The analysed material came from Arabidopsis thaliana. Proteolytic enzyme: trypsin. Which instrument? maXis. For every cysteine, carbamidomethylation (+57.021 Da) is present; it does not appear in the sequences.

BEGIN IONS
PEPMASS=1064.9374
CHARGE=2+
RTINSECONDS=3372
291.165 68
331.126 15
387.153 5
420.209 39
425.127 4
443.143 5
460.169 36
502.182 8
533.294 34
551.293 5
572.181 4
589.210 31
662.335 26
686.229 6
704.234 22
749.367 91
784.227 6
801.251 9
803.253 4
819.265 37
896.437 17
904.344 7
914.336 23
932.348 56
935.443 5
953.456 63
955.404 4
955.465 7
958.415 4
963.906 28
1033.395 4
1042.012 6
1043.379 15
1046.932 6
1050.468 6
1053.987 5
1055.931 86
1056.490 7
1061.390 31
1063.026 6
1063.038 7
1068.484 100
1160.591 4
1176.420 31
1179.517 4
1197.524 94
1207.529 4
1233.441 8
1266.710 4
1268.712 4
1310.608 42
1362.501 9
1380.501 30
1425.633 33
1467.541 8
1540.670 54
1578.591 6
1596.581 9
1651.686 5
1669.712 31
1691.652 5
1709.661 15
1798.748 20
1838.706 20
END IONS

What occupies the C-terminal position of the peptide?
Lysine (K)

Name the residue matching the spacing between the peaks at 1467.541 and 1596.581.
Taking the difference yields 129.040, in agreement with glutamate (E), residue mass 129.043.

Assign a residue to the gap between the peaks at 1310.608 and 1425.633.
The spacing of 115.025 matches aspartate (D), whose residue mass is 115.027.

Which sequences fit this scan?
- SDQEEDDLEDGFSELEGSK | very strong, 99%

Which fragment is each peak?
  1068.484 y10
  1197.524 y11
  749.367 y7
  1055.931 parent-H2O++
  291.165 y3
  953.456 y9
  932.348 b8
  1540.670 y14
  1310.608 y12
  420.209 y4
  819.265 b7
  460.169 b4
  533.294 y5
  1425.633 y13
  1061.390 b9
  589.210 b5
  1176.420 b10
  1669.712 y15
  1380.501 b12
  963.906 y17++
  662.335 y6
  914.336 b8-H2O
  704.234 b6
  1798.748 y16
  1838.706 b16
  896.437 y8
  331.126 b3
  1043.379 b9-H2O
  1709.661 b15
  1362.501 b12-H2O
  1596.581 b14
  801.251 b7-H2O
  1467.541 b13
  1233.441 b11
  1050.468 y10-H2O
  686.229 b6-H2O
  443.143 b4-NH3
  1651.686 y15-H2O
  935.443 y9-H2O
  387.153 int. QEE
  1691.652 b15-H2O
  572.181 b5-NH3
  955.404 y17-NH3++
  1033.395 a9
  1179.517 y11-H2O

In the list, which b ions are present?
b3, b4, b5, b6, b7, b8, b9, b10, b11, b12, b13, b14, b15 and b16.

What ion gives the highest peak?
m/z: 1068.484 | Ion: y10 | Description: the last 10 residues (DGFSELEGSK), charge 1+